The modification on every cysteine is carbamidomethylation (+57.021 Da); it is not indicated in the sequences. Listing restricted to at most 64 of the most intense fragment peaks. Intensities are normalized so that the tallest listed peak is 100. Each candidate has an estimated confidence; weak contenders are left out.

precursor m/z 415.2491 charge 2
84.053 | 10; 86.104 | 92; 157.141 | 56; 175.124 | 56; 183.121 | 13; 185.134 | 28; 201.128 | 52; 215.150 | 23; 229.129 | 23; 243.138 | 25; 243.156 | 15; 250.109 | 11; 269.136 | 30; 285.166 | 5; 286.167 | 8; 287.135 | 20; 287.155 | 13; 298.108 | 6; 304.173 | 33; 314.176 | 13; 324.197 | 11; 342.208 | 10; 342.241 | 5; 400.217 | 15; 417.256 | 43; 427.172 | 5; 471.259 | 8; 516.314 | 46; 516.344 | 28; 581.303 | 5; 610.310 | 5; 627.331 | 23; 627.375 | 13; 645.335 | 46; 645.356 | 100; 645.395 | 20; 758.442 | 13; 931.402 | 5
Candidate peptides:
* ALEVLER: 0.99
PTMs: none | Elemental formula: C36H64N10O12 | Theoretical neutral mass: 828.4705 Da | Precursor error: +15.8 ppm | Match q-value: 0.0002 | Protein match: Ribosomal RNA small subunit methyltransferase I (rsmI, P56204) | Position in protein: 19-25 | Observed mass: 828.484 Da | Residues the ladder does not order: none
Annotated peaks: a2+ at 157.141 | y1+ at 175.124 | b2+ at 185.134 | internal LE at 243.138 | a3+ at 286.167 | y2-NH3+ at 287.135 | y2+ at 304.173 | b3+ at 314.176 | internal LEV-H2O at 324.197 | internal LEV at 342.208 | y3-NH3+ at 400.217 | y3+ at 417.256 | internal EVLE at 471.259 | y4+ at 516.314 | y5-H2O+ at 627.331 | y5+ at 645.356 | y6+ at 758.442

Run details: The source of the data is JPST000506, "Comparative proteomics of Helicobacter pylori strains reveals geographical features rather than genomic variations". The enzyme used for digestion was trypsin.